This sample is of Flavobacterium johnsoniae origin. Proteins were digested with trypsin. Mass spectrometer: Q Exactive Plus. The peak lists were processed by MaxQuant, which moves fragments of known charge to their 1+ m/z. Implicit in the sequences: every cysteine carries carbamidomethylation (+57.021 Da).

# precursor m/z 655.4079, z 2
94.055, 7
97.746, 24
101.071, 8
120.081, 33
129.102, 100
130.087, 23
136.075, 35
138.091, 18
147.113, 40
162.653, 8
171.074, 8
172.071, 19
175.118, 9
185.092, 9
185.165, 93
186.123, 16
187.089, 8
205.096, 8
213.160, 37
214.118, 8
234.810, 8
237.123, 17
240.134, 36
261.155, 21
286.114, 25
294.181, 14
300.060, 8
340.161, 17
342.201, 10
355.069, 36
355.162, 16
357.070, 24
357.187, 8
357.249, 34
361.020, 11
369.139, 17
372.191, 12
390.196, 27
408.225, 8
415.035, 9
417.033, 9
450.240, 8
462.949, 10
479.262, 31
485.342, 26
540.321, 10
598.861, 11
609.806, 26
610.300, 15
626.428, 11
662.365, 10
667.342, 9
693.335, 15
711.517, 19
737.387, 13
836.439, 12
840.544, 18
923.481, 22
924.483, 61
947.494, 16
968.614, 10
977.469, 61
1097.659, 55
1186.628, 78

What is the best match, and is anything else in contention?
IVEQEIIKPLK [secure]

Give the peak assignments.
| m/z | ion |
|---|---|
| 147.11 | y1 +K |
| 357.25 | y3 +PL |
| 485.34 | y4 +K |
| 711.52 | y6 +II |
| 840.54 | y7 +E |
| 968.61 | y8 +Q |
| 1097.66 | y9 +E |
| 598.86 | y10^2+ +V |
| 213.16 | b2 +IV |
| 342.20 | b3 +E |
| 129.10 | y1-H2O |
| 130.09 | y1-NH3 |
| 540.32 | y9-H2O^2+ |
| 185.17 | a2 |
| 101.07 | immonium Q |

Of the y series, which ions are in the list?
y1, y3, y4, y6, y7, y8, y9 and y10.

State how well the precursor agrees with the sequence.
The mass error is -0.3 ppm, as the calculated m/z is 655.4081.